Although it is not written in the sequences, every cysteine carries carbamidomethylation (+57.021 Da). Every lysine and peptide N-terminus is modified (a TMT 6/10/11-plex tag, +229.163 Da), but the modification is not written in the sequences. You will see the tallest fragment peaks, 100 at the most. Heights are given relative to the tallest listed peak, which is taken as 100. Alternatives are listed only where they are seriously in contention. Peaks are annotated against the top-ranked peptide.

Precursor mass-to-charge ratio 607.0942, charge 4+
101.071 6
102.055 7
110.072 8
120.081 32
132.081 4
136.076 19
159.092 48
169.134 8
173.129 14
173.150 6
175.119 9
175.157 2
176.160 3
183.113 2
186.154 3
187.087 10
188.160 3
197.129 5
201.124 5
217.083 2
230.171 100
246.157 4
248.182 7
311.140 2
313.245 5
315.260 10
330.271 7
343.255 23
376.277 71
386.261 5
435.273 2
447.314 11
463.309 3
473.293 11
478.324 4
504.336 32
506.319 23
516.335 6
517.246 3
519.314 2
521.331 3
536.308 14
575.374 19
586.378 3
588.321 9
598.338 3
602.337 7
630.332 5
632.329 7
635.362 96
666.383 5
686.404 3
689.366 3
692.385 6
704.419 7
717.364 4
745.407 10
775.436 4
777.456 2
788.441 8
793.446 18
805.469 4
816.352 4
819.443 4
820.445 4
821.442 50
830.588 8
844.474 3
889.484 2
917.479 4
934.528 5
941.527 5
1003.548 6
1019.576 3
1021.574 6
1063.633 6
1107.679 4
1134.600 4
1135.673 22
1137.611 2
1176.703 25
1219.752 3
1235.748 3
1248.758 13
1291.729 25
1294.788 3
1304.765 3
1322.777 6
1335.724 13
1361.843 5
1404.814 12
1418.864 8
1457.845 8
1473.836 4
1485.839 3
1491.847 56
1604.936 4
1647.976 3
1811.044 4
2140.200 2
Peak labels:
376.277: y1 +K
447.314: y2 +A
504.336: y3 +G
575.374: y4 +A
704.419: y5 +E
819.443: y6 +D
1176.703: y7 +K
1291.729: y8 +D
1404.814: y9 +I
1491.847: y10 +S
1604.936: y11 +I
343.255: b1 +L
506.319: b2 +Y
635.362: b3 +E
821.442: b4 +W
934.528: b5 +I
686.404: y5-H2O
1473.836: y10-H2O
1003.548: b6-H2O
315.260: a1
478.324: a2
793.446: a4
173.129: int IS-CO
183.113: int IS-H2O
201.124: int IS
473.293: int DK
586.378: int IDK
588.321: int DKD
602.337: int KDE
717.364: int DKDE
102.055: Imm-E
136.076: Imm-Y
159.092: Imm-W
230.171: tag ion
Likeliest peptide: LYEWISIDKDEAGAK
Conf.: 99%
Could also be: none close
PTMs: only the fixed ones | Chemical formula: C103[13C]12H180N21[15N]3O32 | Monoisotopic mass: 2424.3509 Da | Precursor mass error: -1.3 ppm | Explained intensity: 66% | Bond coverage: 14 of 14 | Observed mass: 2424.348 Da

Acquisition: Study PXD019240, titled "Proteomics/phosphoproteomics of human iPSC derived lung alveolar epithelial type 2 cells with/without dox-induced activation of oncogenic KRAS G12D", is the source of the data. This sample is of Homo sapiens origin. Recorded for this sample: strain: iPSC line with NKX2-1 GFP and SFTPC tdTomato reporters; material: iPSC-derived alveolar epithelial type 2 cells; genotype: doxycycline-inducible KRAS G12D in AAVS1; extract: whole proteome; tmt mix: doxycycline vs vehicle. The peptides come from proteins digested with trypsin. MS used: Q Exactive HF-X. Multiply charged fragments may be listed at their singly charged m/z, since the data were charge-deconvoluted.